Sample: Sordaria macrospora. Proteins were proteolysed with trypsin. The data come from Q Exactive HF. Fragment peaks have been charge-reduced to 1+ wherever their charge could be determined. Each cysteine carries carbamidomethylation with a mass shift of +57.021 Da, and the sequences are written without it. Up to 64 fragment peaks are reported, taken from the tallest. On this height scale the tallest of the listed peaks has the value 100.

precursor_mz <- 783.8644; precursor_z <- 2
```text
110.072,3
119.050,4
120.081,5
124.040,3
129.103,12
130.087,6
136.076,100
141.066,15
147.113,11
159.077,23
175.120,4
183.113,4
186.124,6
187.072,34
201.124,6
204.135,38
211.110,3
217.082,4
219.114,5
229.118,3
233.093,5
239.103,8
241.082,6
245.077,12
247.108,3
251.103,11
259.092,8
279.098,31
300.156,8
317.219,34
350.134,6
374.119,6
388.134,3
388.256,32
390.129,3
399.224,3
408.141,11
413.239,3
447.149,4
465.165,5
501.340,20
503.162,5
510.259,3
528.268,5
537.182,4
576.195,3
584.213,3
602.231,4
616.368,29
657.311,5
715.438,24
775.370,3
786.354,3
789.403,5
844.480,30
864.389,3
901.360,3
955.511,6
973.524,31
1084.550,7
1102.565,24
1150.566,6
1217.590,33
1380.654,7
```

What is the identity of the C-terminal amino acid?
Lysine, K.

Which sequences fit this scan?
GEYDEEEVDLALGK (prob. 99%)

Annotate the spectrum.
147.113 y1; 204.135 y2; 317.219 y3; 388.256 y4; 501.340 y5; 616.368 y6; 715.438 y7; 844.480 y8; 973.524 y9; 1102.565 y10; 1217.590 y11; 1380.654 y12; 187.072 b2; 350.134 b3; 465.165 b4; 129.103 y1-H2O; 130.087 y1-NH3; 186.124 y2-H2O; 955.511 y9-H2O; 1084.550 y10-H2O; 447.149 b4-H2O; 576.195 b5-H2O; 159.077 a2; 201.124 internal EV-CO; 211.110 internal EV-H2O; 217.082 internal DE-CO; 229.118 internal EV; 241.082 internal EE-H2O; 245.077 internal DE; 251.103 internal YD-CO; 259.092 internal EE; 279.098 internal YD; 300.156 internal DLA; 374.119 internal DEE; 388.134 internal EEE; 390.129 internal EYD-H2O; 399.224 internal VDLA; 408.141 internal EYD; 413.239 internal DLAL; 503.162 internal DEEE; 537.182 internal EYDE; 136.076 immonium Y

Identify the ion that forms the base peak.
At m/z 136.076 the ion is immonium Y, which denotes the immonium ion of tyrosine.